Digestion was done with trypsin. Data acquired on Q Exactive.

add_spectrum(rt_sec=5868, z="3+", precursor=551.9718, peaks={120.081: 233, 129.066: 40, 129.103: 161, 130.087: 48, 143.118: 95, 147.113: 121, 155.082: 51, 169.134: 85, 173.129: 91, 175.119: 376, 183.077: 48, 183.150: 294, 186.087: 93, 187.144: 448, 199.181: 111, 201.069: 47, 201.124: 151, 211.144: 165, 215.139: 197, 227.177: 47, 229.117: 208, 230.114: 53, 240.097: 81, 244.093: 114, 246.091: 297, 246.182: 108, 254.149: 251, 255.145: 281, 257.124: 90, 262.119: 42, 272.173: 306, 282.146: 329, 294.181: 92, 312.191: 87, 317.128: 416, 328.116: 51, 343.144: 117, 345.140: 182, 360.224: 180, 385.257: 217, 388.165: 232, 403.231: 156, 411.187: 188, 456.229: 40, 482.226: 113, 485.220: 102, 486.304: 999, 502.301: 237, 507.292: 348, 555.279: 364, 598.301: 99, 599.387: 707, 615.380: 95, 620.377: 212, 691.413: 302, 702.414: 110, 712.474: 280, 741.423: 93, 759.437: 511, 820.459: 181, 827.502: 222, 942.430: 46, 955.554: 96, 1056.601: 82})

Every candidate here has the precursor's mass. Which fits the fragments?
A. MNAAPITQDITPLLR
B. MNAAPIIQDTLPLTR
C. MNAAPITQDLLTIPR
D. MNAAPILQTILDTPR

It is C, MNAAPITQDLLTIPR.

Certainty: almost certain, 99%
Fragment assignments: y1 +R at 175.12, y2 +P at 272.17, y3 +I at 385.26, y4 +T at 486.30, y5 +L at 599.39, y6 +L at 712.47, y7 +D at 827.50, y8 +Q at 955.55, y9 +T at 1056.60, b2 +MN at 246.09, b3 +A at 317.13, b4 +A at 388.17, b5 +P at 485.22, b6 +I at 598.30, b9 +TQD at 942.43, y2-NH3 at 255.15, int(NAA) at 257.12, int(PIT-H2O) at 294.18, int(PIT) at 312.19, int(TQD) at 345.14, int(PITQD) at 555.28
Probably mixed in: TLGVIGAGNIGSIVIDR, charge 3, m/z 552.32; its peaks: b2 at 215.14, y3 at 403.23, y4 at 502.30, y5 at 615.38, y6 at 702.41, y7 at 759.44